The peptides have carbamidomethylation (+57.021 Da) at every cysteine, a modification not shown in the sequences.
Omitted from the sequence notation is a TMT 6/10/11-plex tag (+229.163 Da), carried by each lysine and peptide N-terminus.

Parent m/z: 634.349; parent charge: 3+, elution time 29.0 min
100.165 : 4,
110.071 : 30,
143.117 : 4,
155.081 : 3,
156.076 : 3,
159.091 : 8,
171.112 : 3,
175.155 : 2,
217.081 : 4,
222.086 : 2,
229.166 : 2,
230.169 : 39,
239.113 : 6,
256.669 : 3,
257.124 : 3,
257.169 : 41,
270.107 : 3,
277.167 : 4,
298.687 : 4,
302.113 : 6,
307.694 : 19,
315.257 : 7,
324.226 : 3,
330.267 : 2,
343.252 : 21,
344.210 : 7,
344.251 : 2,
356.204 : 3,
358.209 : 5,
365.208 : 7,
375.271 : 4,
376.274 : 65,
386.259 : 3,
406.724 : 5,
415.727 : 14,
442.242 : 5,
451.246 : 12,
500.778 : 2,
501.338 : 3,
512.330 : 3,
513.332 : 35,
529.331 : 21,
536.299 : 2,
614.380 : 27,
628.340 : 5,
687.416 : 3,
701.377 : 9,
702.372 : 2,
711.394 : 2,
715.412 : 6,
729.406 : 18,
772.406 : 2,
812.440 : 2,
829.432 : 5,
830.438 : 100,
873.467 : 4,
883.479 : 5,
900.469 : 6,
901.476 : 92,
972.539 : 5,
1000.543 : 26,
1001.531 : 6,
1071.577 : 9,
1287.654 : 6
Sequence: LWWDAVATDTHK, probability 0.99
Elemental formula: C83[13C]8H135N19[15N]2O23
Intensity explained: 87%
Source protein: Alpha-mannosidase (MAN2B2, A0A8V0Y9V3)
Organism: Gallus gallus
Observed mass: 1900.025 Da
Residues whose order the peaks leave open: none
Assignments: y1 376.274; y2 513.332; y2++ 257.169; y3 614.380; y3++ 307.694; y4 729.406; y4++ 365.208; y5++ 415.727; y6++ 451.246; y7++ 500.778; y8++ 536.299; b1 343.252; b2 529.331; b3 715.412; b4 830.438; b5 901.476; b6 1000.543; b7 1071.577; b9 1287.654; y3-H2O++ 298.687; y4-H2O 711.394; y4-H2O++ 356.204; y5-H2O++ 406.724; y6-H2O++ 442.242; a1 315.257; a2 501.338; a3 687.416; a6 972.539; p-H2O+++ 628.340; internal AV-CO 143.117; internal AV 171.112; internal TD 217.081; internal TH 239.113; internal WD 302.113; H immonium 110.071; W immonium 159.091; whole tag 230.169

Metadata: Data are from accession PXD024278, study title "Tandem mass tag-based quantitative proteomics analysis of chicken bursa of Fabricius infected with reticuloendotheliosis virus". Organism(s): Gallus gallus. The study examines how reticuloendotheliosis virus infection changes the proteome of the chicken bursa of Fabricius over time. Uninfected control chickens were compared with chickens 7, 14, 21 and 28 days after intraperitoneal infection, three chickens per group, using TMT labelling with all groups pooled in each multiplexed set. Sample details: strain: specific-pathogen-free chicken; material: bursa of Fabricius; fraction: 5. Digest: trypsin. The instrument was Q Exactive Plus, and the fragmentation method was HCD.